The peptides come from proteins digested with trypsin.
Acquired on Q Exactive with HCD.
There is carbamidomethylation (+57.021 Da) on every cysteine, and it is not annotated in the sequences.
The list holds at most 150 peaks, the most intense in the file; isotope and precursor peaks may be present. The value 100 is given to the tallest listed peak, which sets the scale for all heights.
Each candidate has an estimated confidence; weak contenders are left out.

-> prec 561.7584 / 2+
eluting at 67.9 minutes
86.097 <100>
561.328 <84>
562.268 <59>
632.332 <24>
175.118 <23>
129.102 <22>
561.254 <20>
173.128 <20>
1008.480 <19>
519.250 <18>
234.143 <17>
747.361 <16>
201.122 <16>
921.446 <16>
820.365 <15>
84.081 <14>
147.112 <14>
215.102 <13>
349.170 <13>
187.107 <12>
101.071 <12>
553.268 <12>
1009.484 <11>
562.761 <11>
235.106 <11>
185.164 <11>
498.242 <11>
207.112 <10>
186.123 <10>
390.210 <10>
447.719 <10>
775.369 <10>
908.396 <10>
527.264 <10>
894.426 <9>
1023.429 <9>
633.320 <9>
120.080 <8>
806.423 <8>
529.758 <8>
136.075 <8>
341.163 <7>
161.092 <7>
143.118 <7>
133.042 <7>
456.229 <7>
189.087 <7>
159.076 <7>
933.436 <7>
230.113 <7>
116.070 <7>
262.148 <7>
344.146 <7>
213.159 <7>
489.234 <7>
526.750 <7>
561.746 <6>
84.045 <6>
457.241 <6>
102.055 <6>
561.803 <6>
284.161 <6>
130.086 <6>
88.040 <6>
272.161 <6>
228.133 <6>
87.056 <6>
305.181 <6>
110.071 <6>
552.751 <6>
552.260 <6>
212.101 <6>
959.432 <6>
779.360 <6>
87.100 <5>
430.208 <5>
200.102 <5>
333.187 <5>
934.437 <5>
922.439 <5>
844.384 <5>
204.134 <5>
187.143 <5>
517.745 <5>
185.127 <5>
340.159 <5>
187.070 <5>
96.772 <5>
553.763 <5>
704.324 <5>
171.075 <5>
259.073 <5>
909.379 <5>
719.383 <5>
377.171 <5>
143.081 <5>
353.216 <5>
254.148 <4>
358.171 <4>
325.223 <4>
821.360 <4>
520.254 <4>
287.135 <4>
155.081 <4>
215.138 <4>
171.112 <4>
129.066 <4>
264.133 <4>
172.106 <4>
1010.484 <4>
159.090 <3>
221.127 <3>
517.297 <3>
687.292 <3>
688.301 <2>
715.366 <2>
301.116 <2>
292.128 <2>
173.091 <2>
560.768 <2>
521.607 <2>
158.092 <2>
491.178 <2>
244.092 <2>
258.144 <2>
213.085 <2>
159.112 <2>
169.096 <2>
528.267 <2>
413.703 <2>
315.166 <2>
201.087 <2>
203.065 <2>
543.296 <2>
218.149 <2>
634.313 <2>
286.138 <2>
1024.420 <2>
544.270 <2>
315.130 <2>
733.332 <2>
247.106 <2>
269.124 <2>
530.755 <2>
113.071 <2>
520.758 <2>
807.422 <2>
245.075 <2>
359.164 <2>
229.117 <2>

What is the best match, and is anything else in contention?
- VDEM(+15.99)LEQSR (confidence 99%)

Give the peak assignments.
175.118 -> y1 +R | 262.148 -> y2 +S | 390.210 -> y3 +Q | 519.250 -> y4 +E | 632.332 -> y5 +L | 779.360 -> y6 +M(+15.99) | 908.396 -> y7 +E | 1023.429 -> y8 +D | 215.102 -> b2 +VD | 344.146 -> b3 +E | 491.178 -> b4 +M(+15.99) | 158.092 -> y1-NH3 | 715.366 -> y6-CH4SO | 187.107 -> a2 | 529.758 -> precursor-CH4SO²⁺ | 552.751 -> precursor-H2O²⁺ | 84.045 -> immonium E-H2O | 86.097 -> immonium L/I | 88.040 -> immonium D | 101.071 -> immonium Q | 102.055 -> immonium E | 87.100 -> immonium L/I M+1 | 520.254 -> y4 M+1

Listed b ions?
b2, b3 and b4.

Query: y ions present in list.
y1, y2, y3, y4, y5, y6, y7 and y8.

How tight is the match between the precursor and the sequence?
The mass error is 0.0 ppm, as the calculated m/z is 561.7584.